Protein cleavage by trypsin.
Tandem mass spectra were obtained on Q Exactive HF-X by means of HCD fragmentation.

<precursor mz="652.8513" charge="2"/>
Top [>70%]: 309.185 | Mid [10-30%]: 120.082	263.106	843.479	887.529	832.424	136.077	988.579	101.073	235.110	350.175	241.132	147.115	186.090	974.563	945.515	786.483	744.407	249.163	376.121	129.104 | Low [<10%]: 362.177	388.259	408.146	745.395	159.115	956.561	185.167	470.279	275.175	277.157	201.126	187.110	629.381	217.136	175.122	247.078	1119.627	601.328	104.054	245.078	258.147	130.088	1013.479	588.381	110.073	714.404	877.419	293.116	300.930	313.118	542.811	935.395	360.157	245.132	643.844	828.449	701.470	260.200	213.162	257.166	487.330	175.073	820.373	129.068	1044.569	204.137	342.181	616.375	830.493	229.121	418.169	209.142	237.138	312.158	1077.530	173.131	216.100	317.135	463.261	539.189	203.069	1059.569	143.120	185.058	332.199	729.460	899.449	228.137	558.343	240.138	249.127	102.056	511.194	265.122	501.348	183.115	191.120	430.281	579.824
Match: GAGMTTGLEVLQK - fairly confident
Modifications: none; Calculated mass: 1303.6806 Da; Precursor error: +5.7 ppm; From protein: 3-deoxy-8-phosphooctulonate synthase (kdsA, A0AB35FZK8); Residues: 70-82; Species: Leuconostoc gelidum; Observed mass: 1303.688 Da; Residues the ladder does not order: G1-A2
What each peak is: 101.07 (a2); 102.06 (imm(E)); 104.05 (imm(M)); 129.07 (b2); 129.10 (y1-H2O); 130.09 (y1-NH3); 147.12 (y1); 186.09 (b3); 257.17 (y2-H2O); 258.15 (y2-NH3); 275.18 (y2); 317.14 (b4); 388.26 (y3); 487.33 (y4); 579.82 (y11-H2O 2+); 616.38 (y5); 643.84 (prec-H2O 2+); 729.46 (y6); 786.48 (y7); 887.53 (y8); 988.58 (y9); 1119.63 (y10)
Another precursor seems to contribute: SVYIVDAQGVVR, 2+, precursor 653.37. Ions: 175.12 (y1); 187.11 (b2); 350.18 (b3); 430.28 (y4); 463.26 (b4); 558.34 (y5); 629.38 (y6); 744.41 (y7); 843.48 (y8); 956.56 (y9)